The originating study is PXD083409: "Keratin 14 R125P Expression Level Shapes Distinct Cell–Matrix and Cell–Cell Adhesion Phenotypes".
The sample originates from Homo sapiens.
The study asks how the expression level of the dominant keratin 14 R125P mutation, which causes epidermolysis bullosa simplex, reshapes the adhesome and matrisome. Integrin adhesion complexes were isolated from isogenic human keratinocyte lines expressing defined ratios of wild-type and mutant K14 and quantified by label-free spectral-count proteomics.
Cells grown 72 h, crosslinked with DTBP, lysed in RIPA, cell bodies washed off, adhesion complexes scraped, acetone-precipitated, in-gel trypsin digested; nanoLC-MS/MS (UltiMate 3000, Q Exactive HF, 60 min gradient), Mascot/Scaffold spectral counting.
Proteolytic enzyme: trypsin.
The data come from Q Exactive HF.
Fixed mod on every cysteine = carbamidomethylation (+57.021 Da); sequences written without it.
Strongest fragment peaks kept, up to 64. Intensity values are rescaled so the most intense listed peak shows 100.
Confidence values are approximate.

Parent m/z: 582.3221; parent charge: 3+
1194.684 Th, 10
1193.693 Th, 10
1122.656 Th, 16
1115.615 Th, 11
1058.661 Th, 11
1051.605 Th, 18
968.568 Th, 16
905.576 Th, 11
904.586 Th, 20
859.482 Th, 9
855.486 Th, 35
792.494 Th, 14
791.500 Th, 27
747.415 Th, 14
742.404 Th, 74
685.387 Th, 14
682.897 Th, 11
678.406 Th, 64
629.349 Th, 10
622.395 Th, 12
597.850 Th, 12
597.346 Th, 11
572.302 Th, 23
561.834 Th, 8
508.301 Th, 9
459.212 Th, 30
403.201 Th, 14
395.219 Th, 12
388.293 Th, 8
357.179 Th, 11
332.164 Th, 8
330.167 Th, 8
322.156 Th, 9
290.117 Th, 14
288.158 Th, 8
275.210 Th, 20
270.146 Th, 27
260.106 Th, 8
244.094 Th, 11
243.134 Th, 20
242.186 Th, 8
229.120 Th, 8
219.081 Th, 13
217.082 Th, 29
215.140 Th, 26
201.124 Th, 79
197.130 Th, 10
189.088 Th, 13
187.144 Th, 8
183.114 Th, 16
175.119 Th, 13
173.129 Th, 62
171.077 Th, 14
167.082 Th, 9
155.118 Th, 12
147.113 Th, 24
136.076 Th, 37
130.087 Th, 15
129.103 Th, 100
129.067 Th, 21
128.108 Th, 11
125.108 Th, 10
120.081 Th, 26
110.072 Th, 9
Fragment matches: 175.119: y1 | 322.156: y2 | 459.212: y3 | 572.302: y4 | 685.387: y5 | 742.404: y6 | 855.486: y7 | 968.568: y8 | 1115.615: y9 | 629.349: y11²⁺ | 201.124: b2 | 288.158: b3 | 395.219: y3-CH4SO | 508.301: y4-CH4SO | 678.406: y6-CH4SO | 1122.656: y10-CH4SO | 1193.693: y11-CH4SO | 597.346: y11-CH4SO²⁺ | 183.114: b2-H2O | 270.146: b3-H2O | 357.179: b4-H2O | 173.129: a2 | 290.117: internal-AAM[+15.9949] | 332.164: internal-AM[+15.9949]L | 403.201: internal-LAAM[+15.9949] | 110.072: Imm-H | 597.850: y11-CH4SO²⁺ iso1
Top candidate: LSSSLAAM[+15.9949]LIGILHM[+15.9949]R [very strong, 99%]
Calculated monoisotopic mass: 1743.9375 Da | Precursor error: +4.0 ppm | Intensity explained: 50% | Protein: Testis-expressed protein 10 (TEX10, Q9NXF1) | Taxon: Homo sapiens | Measured neutral mass: 1743.944 Da